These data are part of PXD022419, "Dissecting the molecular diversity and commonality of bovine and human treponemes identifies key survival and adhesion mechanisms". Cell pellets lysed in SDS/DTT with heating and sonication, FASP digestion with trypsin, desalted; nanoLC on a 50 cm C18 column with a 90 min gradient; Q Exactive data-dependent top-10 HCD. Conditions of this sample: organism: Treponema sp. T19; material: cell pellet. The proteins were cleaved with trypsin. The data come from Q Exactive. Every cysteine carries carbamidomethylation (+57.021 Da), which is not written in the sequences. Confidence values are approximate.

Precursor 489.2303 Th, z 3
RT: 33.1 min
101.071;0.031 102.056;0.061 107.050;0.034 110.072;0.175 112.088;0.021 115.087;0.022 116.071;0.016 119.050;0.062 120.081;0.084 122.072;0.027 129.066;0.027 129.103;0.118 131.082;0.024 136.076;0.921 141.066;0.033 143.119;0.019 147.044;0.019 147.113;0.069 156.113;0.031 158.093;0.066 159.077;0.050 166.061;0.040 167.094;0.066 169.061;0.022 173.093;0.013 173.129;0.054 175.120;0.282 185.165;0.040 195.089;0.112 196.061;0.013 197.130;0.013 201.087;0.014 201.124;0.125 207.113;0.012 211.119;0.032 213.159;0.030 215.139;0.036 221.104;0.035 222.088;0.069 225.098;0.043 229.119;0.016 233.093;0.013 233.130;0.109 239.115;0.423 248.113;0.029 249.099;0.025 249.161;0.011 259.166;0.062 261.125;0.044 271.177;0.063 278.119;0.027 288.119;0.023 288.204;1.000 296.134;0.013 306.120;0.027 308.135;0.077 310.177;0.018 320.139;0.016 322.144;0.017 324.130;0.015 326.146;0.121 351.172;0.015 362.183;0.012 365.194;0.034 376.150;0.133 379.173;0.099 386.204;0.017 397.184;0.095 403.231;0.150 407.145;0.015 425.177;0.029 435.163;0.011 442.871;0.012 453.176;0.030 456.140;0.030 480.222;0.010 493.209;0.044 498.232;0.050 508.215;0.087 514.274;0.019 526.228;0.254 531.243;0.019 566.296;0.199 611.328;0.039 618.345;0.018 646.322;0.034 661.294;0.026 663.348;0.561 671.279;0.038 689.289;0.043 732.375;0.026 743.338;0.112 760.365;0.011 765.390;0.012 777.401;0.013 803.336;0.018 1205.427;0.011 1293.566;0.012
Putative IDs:
#1 THSAEYNPYDIR, probability 99%
Modified residues: none
Elemental formula: C64H92N18O22
Calculated monoisotopic mass: 1464.6634 Da
Precursor mass error: +3.9 ppm
Share of listed intensity explained: 76%
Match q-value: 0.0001
Protein match: PPM-type phosphatase domain-containing protein (HMPREF9195_01703, A0AA87NQ92)
Location: 427-438
Observed mass: 1464.669 Da
Stretches of unproven order: T1-H2
Labelled peaks: imm E = 102.056 | imm H = 110.072 | imm R-NH3 = 112.088 | int. SA-CO = 131.082 | imm Y = 136.076 | int. SA-H2O = 141.066 | y1-NH3+ = 158.093 | int. SA = 159.077 | int. AE-CO = 173.093 | y1+ = 175.120 | int. AE = 201.087 | int. DI-CO = 201.124 | a2+ = 211.119 | b2-H2O+ = 221.104 | int. HS = 225.098 | int. DI = 229.119 | int. PY-CO = 233.130 | b2+ = 239.115 | int. PY = 261.125 | y2-NH3+ = 271.177 | int. SAE = 288.119 | y2+ = 288.204 | int. HSA = 296.134 | b3-H2O+ = 308.135 | b3+ = 326.146 | int. PYD = 376.150 | b4-H2O+ = 379.173 | y3-NH3+ = 386.204 | b4+ = 397.184 | y3+ = 403.231 | int. HSAE = 425.177 | a5+ = 498.232 | b5-H2O+ = 508.215 | b5+ = 526.228 | y4+ = 566.296 | y5-NH3+ = 646.322 | a6+ = 661.294 | y5+ = 663.348 | b6-H2O+ = 671.279 | b6+ = 689.289 | y6-NH3+ = 760.365 | b7+ = 803.336